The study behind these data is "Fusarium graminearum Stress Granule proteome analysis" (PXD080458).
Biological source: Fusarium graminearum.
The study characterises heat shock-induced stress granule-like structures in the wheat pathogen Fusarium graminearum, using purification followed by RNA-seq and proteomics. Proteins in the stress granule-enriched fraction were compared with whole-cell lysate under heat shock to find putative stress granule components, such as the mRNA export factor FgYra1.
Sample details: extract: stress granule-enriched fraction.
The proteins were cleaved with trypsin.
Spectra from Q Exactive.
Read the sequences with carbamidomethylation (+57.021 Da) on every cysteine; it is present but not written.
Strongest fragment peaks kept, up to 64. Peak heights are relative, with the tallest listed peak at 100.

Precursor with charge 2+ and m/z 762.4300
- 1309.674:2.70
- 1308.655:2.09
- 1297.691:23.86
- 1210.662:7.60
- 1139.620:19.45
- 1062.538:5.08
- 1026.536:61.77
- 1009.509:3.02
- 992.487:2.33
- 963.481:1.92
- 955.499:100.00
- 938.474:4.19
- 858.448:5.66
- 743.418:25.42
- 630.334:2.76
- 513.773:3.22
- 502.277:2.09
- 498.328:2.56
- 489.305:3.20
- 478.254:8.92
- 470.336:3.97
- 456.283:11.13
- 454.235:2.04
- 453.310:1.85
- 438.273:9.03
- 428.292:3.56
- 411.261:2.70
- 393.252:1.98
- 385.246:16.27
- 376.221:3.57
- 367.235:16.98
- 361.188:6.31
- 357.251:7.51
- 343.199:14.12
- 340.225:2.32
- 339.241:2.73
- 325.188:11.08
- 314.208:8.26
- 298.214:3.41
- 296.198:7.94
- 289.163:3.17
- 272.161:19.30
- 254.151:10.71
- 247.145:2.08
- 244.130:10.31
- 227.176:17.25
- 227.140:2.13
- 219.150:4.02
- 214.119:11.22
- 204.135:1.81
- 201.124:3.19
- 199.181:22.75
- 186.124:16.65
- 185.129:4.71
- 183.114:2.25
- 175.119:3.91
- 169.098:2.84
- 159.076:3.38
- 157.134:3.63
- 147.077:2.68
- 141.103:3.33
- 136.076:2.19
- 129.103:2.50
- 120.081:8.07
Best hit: ILSAIAPDLQNVNR, confident
Modified residues: none
Elemental formula: C66H114N20O21
Calculated monoisotopic mass: 1522.8467 Da
Mass error: -0.8 ppm
Explained intensity: 80%
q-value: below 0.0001
Source protein: Translin-associated protein X (FUG_LOCUS392099, A0A4E9EC44)
Location: 100-113
Organism: Gibberella zeae
Marked peaks:
  141.103 internal-AP-28
  157.134 internal-AI-28
  159.076 internal-SA
  169.098 internal-AP
  175.119 y1
  183.114 internal-LS-18
  185.129 internal-AI
  186.124 internal-NV-28
  199.181 a2
  201.124 internal-LS
  214.119 internal-NV
  227.176 b2
  254.151 internal-LSA-18
  272.161 internal-LSA
  289.163 y2
  296.198 b3-18
  314.208 b3
  343.199 internal-SAIA
  357.251 a4
  367.235 b4-18
  385.246 b4
  470.336 a5
  478.254 y8^2
  498.328 b5
  502.277 y4
  513.773 y9^2
  630.334 y5
  743.418 y6
  858.448 y7
  938.474 y8-17
  955.499 y8
  1009.509 y9-17
  1026.536 y9
  1139.620 y10
  1210.662 y11
  1297.691 y12